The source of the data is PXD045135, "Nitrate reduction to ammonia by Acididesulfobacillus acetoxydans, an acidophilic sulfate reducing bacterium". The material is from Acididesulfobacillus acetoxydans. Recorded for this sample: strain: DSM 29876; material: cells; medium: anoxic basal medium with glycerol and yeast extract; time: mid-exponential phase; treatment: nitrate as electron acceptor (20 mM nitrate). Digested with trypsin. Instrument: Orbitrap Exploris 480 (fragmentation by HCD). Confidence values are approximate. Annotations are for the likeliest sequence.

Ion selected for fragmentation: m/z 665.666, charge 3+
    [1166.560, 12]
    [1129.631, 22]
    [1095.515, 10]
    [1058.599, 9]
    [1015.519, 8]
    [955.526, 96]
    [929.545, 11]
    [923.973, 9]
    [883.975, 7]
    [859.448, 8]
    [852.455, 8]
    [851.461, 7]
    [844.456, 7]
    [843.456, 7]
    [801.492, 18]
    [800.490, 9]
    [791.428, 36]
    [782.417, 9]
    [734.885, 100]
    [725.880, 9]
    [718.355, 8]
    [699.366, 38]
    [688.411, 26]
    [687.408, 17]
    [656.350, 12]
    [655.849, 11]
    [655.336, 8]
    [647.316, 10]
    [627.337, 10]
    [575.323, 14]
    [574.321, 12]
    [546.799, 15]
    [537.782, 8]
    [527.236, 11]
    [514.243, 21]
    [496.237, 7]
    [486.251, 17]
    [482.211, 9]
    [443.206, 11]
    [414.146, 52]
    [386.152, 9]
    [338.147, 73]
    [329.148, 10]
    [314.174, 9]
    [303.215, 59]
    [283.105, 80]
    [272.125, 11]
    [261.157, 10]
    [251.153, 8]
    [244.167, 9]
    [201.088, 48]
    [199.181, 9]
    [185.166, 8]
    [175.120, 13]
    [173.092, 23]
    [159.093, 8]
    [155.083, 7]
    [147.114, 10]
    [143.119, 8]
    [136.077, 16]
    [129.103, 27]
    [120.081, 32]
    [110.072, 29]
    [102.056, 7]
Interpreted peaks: 102.06 imm(E); 110.07 imm(H); 120.08 imm(F); 175.12 y_1; 283.11 b_3; 303.22 y_2; 386.15 a_4; 414.15 b_4; 443.21 internal SAFH; 527.24 b_5; 546.80 y_9++; 655.85 y_11++; 656.35 y_11++ isotope; 699.37 y_12++; 725.88 y_13-H2O++; 734.89 y_13++; 782.42 y_14-H2O++; 791.43 y_14++; 955.53 y_8
Peptide: [Gln->pyro-Glu]-QGNMLASAFHPELTPDKR [99%]
Elemental formula: C87H135N25O27S
Monoisotopic mass: 1993.9680 Da
Bonds covered: 9 of 17
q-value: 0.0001
Protein's organism: Acididesulfobacillus acetoxydans
Neutral mass: 1993.976 Da
Stretches of unproven order: Q1-N3, A8-F9, P11-D16